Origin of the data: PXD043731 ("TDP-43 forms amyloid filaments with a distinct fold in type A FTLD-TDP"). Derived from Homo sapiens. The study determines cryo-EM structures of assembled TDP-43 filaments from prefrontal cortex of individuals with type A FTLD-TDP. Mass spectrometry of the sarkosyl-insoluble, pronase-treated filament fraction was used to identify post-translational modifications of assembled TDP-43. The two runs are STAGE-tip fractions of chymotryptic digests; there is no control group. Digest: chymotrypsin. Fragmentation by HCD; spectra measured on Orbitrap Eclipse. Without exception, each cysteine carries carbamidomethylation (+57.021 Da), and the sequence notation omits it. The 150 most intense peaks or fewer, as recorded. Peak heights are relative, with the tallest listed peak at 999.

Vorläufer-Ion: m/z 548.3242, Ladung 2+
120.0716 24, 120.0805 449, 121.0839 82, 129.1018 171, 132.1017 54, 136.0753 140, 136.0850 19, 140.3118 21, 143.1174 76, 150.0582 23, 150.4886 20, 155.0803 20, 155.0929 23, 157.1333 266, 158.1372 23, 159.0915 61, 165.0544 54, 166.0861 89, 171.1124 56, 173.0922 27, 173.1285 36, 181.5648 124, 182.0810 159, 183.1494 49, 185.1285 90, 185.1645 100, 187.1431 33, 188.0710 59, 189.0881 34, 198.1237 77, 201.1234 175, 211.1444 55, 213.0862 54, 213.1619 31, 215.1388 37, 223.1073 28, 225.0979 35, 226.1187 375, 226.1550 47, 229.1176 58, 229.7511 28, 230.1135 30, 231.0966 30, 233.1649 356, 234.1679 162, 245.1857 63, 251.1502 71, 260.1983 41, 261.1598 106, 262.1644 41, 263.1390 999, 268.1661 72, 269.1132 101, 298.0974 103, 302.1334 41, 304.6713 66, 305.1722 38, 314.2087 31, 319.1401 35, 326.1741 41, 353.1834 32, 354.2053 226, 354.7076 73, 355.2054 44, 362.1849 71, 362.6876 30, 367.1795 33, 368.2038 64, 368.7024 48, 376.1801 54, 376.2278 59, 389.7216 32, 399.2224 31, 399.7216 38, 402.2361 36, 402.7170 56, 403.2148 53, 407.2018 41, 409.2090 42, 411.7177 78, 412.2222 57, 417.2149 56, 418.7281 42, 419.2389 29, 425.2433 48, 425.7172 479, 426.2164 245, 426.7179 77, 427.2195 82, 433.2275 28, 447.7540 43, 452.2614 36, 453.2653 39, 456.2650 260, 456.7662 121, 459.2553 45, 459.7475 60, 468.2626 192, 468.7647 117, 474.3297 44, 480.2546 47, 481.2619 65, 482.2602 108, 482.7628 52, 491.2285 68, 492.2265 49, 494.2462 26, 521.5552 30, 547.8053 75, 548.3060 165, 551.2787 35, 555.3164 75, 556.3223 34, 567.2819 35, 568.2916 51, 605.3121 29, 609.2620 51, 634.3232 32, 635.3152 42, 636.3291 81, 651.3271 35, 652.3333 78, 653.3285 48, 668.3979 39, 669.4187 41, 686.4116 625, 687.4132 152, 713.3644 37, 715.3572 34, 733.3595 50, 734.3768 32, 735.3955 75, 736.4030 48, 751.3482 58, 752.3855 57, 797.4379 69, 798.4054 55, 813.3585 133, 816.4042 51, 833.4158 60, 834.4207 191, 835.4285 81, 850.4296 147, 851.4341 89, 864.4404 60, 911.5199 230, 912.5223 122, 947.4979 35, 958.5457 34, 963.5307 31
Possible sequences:
#1 AIPQPDLTKL 99%
Elemental formula: C50H86N12O15; Calculated monoisotopic mass: 1094.6336 Da; Matched intensity: 18%; Backbone bonds with an ion: 6 of 9; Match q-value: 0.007; From protein: Poly(rC)-binding protein 2 (PCBP2, Q15366); Position in protein: 237-246; Neutral mass: 1094.634 Da; Order not fixed by the main ion series: A1-I2, P3-Q4, P5-D6
Ions assigned:
y1	132.1017
a2	157.1333
a2+i	158.1372
b2	185.1285
y2	260.1983
y7-17(2+)	399.2224
y8-17(2+)	447.7540
y8(2+)	456.2650
y8(2+)+i	456.7662
y4	474.3297
y6-18	668.3979
y6	686.4116
y6+i	687.4132
b7	735.3955
b7+i	736.4030
y7-17	797.4379
y8	911.5199
y8+i	912.5223